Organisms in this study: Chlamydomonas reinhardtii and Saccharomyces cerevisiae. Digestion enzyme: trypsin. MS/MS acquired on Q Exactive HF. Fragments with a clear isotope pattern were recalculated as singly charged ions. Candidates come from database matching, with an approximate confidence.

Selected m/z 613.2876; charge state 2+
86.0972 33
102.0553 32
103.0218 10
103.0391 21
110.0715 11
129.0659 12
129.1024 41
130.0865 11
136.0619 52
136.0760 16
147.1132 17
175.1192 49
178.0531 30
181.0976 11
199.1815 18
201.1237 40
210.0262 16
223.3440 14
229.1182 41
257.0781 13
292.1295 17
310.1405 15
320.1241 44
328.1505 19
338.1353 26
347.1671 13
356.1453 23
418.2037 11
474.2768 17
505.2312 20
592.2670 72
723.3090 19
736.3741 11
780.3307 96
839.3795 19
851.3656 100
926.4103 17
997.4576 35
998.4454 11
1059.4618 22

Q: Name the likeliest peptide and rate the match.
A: VEASCFDGNKR (high, 99%)

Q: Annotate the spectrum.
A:
102.0553: immonium E
175.1192: y1
201.1237: a2
229.1182: b2
320.1241: internal FDG
474.2768: y4
736.3741: y6
839.3795: y7
926.4103: y8
997.4576: y9

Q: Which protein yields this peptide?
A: Eukaryotic translation initiation factor 1A (TIF11, P38912, Saccharomyces cerevisiae), residues 47 to 57.

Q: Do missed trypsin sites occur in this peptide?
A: Yes, 1: after K10.